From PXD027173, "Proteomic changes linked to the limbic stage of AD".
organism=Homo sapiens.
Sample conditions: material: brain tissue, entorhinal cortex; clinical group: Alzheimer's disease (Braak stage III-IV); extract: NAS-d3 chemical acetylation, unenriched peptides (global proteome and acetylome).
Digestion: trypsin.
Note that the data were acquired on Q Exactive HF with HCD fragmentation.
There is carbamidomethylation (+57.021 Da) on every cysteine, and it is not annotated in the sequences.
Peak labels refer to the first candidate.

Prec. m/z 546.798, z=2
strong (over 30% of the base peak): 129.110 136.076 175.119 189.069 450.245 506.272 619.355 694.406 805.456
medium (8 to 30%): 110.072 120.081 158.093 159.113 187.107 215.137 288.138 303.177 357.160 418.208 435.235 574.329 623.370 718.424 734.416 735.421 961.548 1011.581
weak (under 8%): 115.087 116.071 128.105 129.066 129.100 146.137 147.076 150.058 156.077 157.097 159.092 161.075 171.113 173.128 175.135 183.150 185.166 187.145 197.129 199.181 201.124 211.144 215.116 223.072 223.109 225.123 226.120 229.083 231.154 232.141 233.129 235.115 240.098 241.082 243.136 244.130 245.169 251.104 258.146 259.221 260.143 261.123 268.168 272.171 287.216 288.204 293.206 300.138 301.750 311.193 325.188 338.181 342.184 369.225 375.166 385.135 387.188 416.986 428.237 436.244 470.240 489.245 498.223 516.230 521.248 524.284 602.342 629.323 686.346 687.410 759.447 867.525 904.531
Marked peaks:
mz,ion
175.119,y1
338.181,y2
435.235,y3
506.272,y4
619.355,y5
718.424,y6
805.456,y7
904.531,y8
961.548,y9
189.069,b2
288.138,b3
375.166,b4
158.093,y1-17
418.208,y3-17
489.245,y4-17
357.160,b4-18
161.075,a2
260.143,a3
157.097,int GV
159.113,int VS-28
187.107,int VS
226.120,int GVS-18
233.129,int PY-28
244.130,int GVS
261.123,int PY
136.076,imm Y
Likeliest peptide: MGVSVLAPYR (0.99)
Mods: none; Elemental formula: C49H81N13O13S; Theoretical neutral mass: 1091.5798 Da; Share of listed intensity explained: 48%; Bonds covered: 9 of 9; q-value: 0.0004; Protein match: Nectin-1 (NECTIN1, Q15223); Protein positions: 85-94; Organism: Homo sapiens; Measured neutral mass: 1091.581 Da; Specificity: one end was not made by the enzyme